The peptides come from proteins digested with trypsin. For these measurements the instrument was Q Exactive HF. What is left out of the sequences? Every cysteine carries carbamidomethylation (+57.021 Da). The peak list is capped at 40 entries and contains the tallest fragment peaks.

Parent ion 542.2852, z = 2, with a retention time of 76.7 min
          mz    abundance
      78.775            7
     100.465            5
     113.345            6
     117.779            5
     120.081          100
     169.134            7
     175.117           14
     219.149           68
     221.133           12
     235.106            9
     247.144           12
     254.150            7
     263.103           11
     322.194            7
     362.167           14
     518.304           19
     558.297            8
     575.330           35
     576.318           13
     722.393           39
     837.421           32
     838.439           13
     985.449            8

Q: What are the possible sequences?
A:
#1 VFDFGPVFR, probability 0.99

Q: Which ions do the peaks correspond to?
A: 120.081 -> immonium F; 175.117 -> y1; 219.149 -> a2; 235.106 -> internal FD-CO; 247.144 -> b2; 254.150 -> internal GPV; 263.103 -> internal FD; 322.194 -> y2; 362.167 -> b3; 518.304 -> y4; 558.297 -> y5-NH3; 575.330 -> y5; 722.393 -> y6; 837.421 -> y7

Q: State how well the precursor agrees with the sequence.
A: Theoretical m/z 542.2847; mass error +0.9 ppm.